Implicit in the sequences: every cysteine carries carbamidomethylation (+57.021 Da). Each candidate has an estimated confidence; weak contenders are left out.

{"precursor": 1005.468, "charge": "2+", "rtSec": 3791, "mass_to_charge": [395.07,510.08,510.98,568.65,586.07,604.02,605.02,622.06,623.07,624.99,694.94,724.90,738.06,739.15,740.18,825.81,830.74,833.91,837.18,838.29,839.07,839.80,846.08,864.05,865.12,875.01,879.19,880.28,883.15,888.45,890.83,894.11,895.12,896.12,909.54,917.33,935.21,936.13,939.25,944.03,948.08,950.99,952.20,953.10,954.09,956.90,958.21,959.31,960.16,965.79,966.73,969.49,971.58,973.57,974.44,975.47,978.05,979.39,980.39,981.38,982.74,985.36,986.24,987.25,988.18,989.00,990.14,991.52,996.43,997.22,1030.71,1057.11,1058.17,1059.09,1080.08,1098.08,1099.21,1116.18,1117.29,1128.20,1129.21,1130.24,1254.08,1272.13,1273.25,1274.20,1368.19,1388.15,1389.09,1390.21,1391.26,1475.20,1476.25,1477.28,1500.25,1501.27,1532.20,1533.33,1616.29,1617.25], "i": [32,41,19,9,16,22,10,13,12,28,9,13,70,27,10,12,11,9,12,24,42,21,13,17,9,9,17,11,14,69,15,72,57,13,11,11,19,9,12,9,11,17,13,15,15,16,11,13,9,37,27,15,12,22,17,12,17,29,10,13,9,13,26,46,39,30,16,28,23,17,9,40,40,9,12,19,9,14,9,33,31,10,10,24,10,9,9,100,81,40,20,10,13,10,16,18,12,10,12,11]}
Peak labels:
395.07,y3+
510.08,y4+
510.98,y4+ isotope
604.02,b7-H2O+
605.02,b7-H2O+ isotope
622.06,b7+
624.99,y5+
738.06,y6+
739.15,y6+ isotope
837.18,y7+
839.07,y16++
864.05,b9-H2O+
865.12,b9-H2O+ isotope
888.45,y17++
894.11,y8+
935.21,b10-H2O+
936.13,b10-H2O+ isotope
953.10,b10+
996.43,precursor-H2O++
1057.11,y9+
1116.18,b11+
1117.29,b11+ isotope
1128.20,y10+
Suggested sequence: FSVGSGSPYAYGVLDN[+0.9840]GYR (prob. 95%)
Modifications: deamidation on N16; Formula: C91H128N22O30; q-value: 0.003; Precursor neutral mass: 2008.921 Da

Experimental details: Digest: trypsin. Fragmentation was done with CID. The fragment scans are low resolution (about ±0.5 m/z).